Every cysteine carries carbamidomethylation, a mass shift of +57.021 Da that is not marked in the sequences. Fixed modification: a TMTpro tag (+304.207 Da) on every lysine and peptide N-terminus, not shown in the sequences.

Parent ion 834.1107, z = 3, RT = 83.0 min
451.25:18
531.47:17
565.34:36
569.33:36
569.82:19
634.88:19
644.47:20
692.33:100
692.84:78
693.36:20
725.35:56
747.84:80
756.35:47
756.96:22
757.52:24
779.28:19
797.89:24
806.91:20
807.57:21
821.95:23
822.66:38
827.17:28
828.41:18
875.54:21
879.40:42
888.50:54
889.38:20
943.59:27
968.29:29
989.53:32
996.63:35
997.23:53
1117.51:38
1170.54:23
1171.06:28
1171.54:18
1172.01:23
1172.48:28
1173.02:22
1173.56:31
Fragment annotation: y1+ +K = 451.25, y2+ +N = 565.34, y3+ +C = 725.35, y5+ +TY = 989.53, y6+ +Q = 1117.51, y10++ = 779.28, b2+ +II = 531.47, b3+ +L = 644.47, b6+ +LAD = 943.59, b8++ +HG = 569.33, b9++ +M = 634.88, b10++ +D = 692.33, b11++ +Q = 756.35, b12++ +T = 806.91, b12-H2O++ = 797.89, b13-H2O++ = 879.40, y4+ or b13++ = 888.50
Top candidate: IILLADHGMDQTYCNK
Match probability: 99%
PTMs: only the fixed ones
Chemical formula: C97[13C]14H180N24[15N]4O32S2
Precursor error: -0.3 ppm
Intensity explained: 46%
Measured neutral mass: 2499.310 Da
Termini: one end was not made by the enzyme
Stretches of unproven order: I1-I2, L4-D6, H7-G8

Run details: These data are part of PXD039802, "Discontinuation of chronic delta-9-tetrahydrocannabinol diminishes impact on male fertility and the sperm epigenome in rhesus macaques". Sample organism: Macaca mulatta. The sample: run type: fraction series; material: seminal fluid; mixed conditions: pre-THC, moderate THC, heavy THC and post-discontinuation samples plus pooled reference. Digestion: trypsin. The instrument in this experiment was Orbitrap Fusion. The fragment scans are low resolution (about ±0.5 m/z).